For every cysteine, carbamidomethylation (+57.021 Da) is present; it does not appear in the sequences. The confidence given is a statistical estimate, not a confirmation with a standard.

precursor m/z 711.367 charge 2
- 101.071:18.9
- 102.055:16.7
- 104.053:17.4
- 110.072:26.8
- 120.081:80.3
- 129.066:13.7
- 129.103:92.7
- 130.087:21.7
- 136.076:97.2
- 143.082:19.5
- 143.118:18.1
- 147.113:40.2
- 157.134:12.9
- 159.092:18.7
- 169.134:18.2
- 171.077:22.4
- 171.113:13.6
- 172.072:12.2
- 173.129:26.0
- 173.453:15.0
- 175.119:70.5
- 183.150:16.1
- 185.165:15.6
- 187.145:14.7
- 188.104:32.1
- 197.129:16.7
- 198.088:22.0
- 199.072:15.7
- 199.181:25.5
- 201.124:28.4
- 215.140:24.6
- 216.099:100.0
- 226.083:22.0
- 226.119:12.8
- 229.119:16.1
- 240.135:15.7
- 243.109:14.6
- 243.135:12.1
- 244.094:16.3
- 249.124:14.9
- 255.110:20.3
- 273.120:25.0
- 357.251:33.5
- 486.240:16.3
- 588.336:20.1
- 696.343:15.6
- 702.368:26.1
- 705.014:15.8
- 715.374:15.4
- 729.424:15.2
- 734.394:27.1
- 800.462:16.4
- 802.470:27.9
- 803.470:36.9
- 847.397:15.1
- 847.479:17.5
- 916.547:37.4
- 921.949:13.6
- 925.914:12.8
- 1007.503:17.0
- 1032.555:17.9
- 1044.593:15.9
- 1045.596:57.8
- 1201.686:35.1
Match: QNFGQINNAFIR, 90%
PTMs: none; Chemical formula: C63H96N20O18; Calculated mass: 1420.7211 Da; Intensity explained: 18%; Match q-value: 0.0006; Measured neutral mass: 1420.719 Da; Residues whose order the peaks leave open: Q1-N2, G4-Q5, N7-I11
Assignments: 101.07 a1, 120.08 F immonium, 175.12 y1, 226.08 b2-NH3, 243.11 b2, 702.37 prec-H2O++, 734.39 y6, 847.48 y7, 1032.56 y9

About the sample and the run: Sample conditions: organism: mouse cecal microbiota; treatment: 100% U-13C glucose labelling; medium: deoxygenated M9 medium with 0.3 g/L sodium thioglycolate; setting: anaerobic incubation. Proteolytic enzyme: trypsin. Instrument = Orbitrap Fusion Lumos; fragmentation = HCD.